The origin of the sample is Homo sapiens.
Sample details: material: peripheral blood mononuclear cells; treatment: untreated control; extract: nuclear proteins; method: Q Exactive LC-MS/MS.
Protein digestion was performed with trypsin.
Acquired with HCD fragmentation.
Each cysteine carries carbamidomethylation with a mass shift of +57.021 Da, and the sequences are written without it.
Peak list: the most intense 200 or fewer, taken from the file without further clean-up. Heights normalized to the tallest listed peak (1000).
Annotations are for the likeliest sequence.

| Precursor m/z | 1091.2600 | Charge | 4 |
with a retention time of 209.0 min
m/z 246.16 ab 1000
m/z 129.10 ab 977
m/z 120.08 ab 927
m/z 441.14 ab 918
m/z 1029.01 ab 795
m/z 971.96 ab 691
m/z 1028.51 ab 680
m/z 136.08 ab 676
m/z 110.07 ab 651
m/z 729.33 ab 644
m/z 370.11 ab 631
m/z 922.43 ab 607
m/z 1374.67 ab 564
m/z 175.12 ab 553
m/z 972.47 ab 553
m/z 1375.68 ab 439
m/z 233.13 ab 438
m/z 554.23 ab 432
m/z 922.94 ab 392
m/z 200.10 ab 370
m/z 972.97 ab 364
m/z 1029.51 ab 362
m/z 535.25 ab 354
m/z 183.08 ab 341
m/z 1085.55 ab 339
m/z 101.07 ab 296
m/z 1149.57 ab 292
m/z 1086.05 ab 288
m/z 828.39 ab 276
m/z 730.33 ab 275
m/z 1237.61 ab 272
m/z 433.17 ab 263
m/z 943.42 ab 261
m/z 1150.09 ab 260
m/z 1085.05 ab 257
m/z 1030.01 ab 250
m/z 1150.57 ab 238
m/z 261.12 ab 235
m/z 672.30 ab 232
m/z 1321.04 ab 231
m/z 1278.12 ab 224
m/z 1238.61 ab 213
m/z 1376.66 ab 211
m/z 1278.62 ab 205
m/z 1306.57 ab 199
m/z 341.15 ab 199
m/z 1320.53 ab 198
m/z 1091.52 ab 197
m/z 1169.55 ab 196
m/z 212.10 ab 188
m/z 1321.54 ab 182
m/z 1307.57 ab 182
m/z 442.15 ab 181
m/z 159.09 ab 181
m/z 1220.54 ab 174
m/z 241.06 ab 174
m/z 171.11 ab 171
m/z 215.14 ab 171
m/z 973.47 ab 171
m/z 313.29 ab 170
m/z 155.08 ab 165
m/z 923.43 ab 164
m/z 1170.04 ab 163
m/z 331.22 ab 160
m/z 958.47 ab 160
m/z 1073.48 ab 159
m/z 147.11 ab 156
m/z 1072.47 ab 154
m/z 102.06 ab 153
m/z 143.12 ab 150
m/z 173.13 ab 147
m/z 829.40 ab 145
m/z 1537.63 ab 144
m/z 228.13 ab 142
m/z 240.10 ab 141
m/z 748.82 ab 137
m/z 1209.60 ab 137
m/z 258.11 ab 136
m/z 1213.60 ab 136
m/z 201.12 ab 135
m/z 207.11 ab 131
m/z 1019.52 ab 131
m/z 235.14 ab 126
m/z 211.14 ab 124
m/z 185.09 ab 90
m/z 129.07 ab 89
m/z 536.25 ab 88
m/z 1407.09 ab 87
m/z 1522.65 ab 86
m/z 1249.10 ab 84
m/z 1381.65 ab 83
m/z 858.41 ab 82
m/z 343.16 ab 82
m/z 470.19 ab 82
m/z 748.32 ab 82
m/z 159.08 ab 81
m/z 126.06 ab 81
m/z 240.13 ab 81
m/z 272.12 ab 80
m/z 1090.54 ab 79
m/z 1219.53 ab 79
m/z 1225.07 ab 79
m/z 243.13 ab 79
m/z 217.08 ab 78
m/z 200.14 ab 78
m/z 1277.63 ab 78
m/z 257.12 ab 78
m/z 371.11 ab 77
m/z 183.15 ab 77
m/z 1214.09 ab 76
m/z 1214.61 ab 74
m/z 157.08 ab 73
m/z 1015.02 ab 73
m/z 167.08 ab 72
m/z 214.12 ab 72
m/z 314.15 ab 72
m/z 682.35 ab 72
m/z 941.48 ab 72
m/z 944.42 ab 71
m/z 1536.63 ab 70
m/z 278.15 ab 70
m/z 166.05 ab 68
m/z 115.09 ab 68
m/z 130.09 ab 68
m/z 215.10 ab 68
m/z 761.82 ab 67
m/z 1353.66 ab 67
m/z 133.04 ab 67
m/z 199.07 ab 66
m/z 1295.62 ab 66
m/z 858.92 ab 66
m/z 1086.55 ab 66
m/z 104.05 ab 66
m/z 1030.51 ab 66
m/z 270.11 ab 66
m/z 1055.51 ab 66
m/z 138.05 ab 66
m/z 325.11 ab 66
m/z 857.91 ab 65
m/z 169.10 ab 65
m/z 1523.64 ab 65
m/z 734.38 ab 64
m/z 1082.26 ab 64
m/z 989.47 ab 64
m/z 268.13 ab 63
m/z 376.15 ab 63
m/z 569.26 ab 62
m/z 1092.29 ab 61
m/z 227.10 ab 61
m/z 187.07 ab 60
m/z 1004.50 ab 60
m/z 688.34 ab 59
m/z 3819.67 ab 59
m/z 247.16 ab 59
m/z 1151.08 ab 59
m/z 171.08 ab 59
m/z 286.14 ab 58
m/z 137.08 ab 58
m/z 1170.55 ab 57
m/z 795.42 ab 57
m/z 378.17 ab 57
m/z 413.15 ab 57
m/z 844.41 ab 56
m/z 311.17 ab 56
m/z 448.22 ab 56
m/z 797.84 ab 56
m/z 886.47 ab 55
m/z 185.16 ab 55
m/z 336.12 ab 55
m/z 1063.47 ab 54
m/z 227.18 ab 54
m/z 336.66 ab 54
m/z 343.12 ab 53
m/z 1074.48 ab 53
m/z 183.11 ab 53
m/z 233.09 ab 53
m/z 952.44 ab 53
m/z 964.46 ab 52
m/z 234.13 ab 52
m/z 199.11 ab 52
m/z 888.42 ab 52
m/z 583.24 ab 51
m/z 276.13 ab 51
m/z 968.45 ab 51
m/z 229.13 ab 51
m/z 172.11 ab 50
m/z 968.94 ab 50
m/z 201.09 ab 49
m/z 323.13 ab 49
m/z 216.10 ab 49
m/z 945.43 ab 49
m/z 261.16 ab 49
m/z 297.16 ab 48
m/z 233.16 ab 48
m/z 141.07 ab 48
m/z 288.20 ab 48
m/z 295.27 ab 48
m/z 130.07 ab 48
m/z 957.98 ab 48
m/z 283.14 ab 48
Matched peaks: 246.16 y2, 120.08 F immonium, 1029.01 b18++ isotope, 971.96 b17++, 1028.51 b18++, 136.08 Y immonium, 110.07 H immonium, 729.33 y7, 922.43 b16++, 1374.67 b11, 175.12 y1, 972.47 b17++ isotope, 1375.68 b11 isotope, 922.94 b16++ isotope, 200.10 internal-QA, 972.97 b17++ 2nd isotope, 1029.51 b18++ 2nd isotope, 535.25 y5, 1085.55 b19++ isotope, 101.07 Q immonium, 1149.57 b20++, 1086.05 b19++ 2nd isotope, 828.39 y8, 730.33 y7 isotope, 1237.61 b10, 943.42 y9, 1150.09 b20++ isotope, 1085.05 b19++, 1030.01 b18++ 3rd isotope, 672.30 y6, 1238.61 b10 isotope, 1306.57 y12, 341.15 internal-PGGE, 212.10 internal-PGG, 1307.57 y12 isotope, 1220.54 y11 isotope, 215.14 internal-LE-CO, 973.47 b17++ 3rd isotope, 155.08 internal-PG, 923.43 b16++ 2nd isotope, 1073.48 y10 isotope, 1072.47 y10, 102.06 E immonium, 173.13 internal-VT-CO, 829.40 y8 isotope, 228.13 internal-LN, 240.10 internal-EQ-H2O, 258.11 internal-EQ, 1213.60 b21++, 201.12 internal-VT, 1019.52 b18-H2O++, 235.14 a2, 129.07 internal-AG, 536.25 y5 isotope, 1522.65 y14, 858.41 b15++ isotope, 343.16 internal-AGVD, 470.19 internal-PGGEE, 159.08 internal-AS, 272.12 internal-GVD, 1219.53 y11, 243.13 internal-LE, 217.08 internal-SE, 200.14 internal-LN-CO, 1277.63 b23++, 257.12 internal-QAG, 944.42 y9 isotope, 215.10 internal-DV, 761.82 y14++, 199.07 internal-SE-H2O, 1295.62 y36+++, 858.92 b15++ 2nd isotope, 1086.55 b19++ 3rd isotope, 857.91 b15++, 1523.64 y14 isotope, 734.38 b6, 268.13 y5++, 569.26 internal-PGGEEV, 187.07 internal-GE, 247.16 y2 isotope, 286.14 internal-VDA, 137.08 Y immonium isotope, 378.17 b3, 448.22 y4, 227.18 internal-LL, 336.66 y6++, 1074.48 y10 2nd isotope, 183.11 internal-VT-H2O, 229.13 y2-NH3, 172.11 internal-QA-CO, 216.10 y4-NH3++, 945.43 y9 2nd isotope, 261.16 internal-FL, 233.16 internal-FL-CO, 141.07 internal-AS-H2O
Ranking:
- VYDVTRFLNEHPGGEEVLLEQAGVDASESFEDVGHSSDAR with an M+1 precursor: fairly confident
Modifications: none | Chemical formula: C187H282N52O69 | Calculated monoisotopic mass: 4360.0156 Da | Share of listed intensity explained: 61% | Bond coverage: 25 of 39 | Taxon: Homo sapiens | Order not shown by the fragments: V1-D3, T5-R6, F7-E10, P12-E15, A22-G23, V24-A26, S27-E28, S37-D38